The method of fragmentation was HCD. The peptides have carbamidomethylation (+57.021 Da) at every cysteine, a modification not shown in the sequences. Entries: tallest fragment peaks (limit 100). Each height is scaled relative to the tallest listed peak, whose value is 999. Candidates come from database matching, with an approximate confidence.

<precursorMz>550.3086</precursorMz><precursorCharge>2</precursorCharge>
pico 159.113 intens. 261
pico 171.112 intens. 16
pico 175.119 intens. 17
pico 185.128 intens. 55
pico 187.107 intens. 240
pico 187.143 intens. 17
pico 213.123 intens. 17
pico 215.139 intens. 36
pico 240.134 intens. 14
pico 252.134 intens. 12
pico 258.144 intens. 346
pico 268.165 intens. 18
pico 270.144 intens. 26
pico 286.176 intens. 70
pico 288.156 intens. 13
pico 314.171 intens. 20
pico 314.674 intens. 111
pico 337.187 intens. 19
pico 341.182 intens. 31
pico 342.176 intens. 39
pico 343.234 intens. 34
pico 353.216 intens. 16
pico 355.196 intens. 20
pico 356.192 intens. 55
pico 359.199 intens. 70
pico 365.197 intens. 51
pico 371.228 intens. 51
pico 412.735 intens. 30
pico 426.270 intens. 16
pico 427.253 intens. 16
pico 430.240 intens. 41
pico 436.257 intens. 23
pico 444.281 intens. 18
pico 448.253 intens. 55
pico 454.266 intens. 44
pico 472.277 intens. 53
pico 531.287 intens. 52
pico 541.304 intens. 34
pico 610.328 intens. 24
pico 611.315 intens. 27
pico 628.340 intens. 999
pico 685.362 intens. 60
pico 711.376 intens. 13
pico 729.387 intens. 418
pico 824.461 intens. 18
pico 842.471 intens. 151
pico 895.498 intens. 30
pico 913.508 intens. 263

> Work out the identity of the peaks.
* 175.119 = y1+ +R
* 359.199 = y3+ +PS
* 430.240 = y4+ +A
* 531.287 = y5+ +T
* 628.340 = y6+ +P
* 314.674 = y6++
* 729.387 = y7+ +T
* 365.197 = y7++
* 842.471 = y8+ +L
* 913.508 = y9+ +A
* 187.107 = b2+ +SV
* 258.144 = b3+ +A
* 371.228 = b4+ +L
* 472.277 = b5+ +T
* 342.176 = y3-NH3+
* 610.328 = y6-H2O+
* 611.315 = y6-NH3+
* 711.376 = y7-H2O+
* 356.192 = y7-H2O++
* 824.461 = y8-H2O+
* 412.735 = y8-H2O++
* 895.498 = y9-H2O+
* 448.253 = y9-H2O++
* 240.134 = b3-H2O+
* 353.216 = b4-H2O+
* 454.266 = b5-H2O+
* 159.113 = a2+
* 343.234 = a4+
* 444.281 = a5+
* 541.304 = precursor-H2O++
* 171.112 = internal VA
* 185.128 = internal AL
* 187.143 = internal LT-CO
* 215.139 = internal LT
* 252.134 = internal PTA-H2O
* 268.165 = internal ALT-H2O
* 270.144 = internal PTA
* 286.176 = internal ALT

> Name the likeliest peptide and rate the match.
SVALTPTAPSR
Reliability: 0.99